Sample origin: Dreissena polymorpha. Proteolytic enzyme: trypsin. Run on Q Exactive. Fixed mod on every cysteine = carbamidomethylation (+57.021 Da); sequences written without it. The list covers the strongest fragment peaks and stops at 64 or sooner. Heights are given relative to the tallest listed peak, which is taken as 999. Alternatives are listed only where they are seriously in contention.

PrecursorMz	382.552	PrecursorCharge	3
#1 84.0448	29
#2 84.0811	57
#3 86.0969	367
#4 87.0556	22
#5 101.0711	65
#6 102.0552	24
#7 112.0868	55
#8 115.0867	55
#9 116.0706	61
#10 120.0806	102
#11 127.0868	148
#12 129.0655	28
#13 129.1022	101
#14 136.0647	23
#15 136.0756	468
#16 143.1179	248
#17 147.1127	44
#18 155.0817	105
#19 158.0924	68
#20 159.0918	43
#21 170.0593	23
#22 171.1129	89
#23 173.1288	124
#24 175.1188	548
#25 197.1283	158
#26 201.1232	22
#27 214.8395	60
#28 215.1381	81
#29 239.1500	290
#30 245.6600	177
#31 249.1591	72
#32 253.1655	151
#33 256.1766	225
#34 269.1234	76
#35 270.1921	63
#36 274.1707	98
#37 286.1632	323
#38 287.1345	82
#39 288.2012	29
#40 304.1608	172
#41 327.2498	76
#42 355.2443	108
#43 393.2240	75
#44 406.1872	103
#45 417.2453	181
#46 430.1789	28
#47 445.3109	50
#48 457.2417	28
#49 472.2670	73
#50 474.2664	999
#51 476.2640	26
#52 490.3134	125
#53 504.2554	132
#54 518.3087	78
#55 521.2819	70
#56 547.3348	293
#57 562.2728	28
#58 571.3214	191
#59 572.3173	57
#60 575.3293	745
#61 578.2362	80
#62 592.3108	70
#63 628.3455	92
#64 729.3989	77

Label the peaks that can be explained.
ion	m/z
y1 +R	175.1188
y2 +E	304.1608
y3 +L	417.2453
y4 +G	474.2664
y5 +P	571.3214
y5^2+	286.1632
y6 +G	628.3455
b2 +VR	256.1766
b3 +V	355.2443
b4 +Y	518.3087
b5 +G	575.3293
b7 +PG	729.3989
y1-NH3	158.0924
y2-NH3	287.1345
y4-NH3	457.2417
b2-NH3	239.1500
b2-NH3^2+	120.0806
a3	327.2498
a4	490.3134
a5	547.3348
int. GP-CO	127.0868
int. GL-CO	143.1179
int. GP	155.0817
int. GL	171.1129
int. RVYG	476.2640
imm(E-H2O)	84.0448
imm(L/I)	86.0969
imm(E)	102.0552
imm(R-NH3)	112.0868
imm(Y)	136.0756

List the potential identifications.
{"VRVYGPGLER": 0.99}